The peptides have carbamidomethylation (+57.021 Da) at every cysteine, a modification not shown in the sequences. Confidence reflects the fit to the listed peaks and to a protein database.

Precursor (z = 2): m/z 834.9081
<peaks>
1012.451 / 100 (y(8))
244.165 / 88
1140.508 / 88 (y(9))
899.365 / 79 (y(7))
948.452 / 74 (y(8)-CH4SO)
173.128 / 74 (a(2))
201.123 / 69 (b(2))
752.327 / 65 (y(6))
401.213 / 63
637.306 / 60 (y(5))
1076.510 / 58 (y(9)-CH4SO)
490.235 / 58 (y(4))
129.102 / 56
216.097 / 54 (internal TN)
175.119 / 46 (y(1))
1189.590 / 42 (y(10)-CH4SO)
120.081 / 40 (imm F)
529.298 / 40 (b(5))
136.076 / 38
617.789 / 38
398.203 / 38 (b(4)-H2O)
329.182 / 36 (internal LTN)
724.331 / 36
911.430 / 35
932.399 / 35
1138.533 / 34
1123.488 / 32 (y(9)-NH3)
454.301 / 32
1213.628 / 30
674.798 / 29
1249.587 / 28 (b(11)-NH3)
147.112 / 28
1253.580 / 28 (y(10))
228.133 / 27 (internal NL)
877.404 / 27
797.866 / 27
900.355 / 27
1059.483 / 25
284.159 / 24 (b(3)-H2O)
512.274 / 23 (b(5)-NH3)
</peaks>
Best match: SLTNLQLM(+15.99)DFSNNR
Chance of being right: 99%
Elemental formula: C69H113N21O25S
Monoisotopic mass: 1667.7937 Da
Error: +4.7 ppm
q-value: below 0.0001
Residues the ladder does not order: S1-L2, T3-N4, S11-N13

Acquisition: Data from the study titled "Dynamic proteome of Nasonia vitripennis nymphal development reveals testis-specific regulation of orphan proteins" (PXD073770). Sample source (organism): Nasonia vitripennis. Peptides were generated by digestion with trypsin. Run on Q Exactive HF.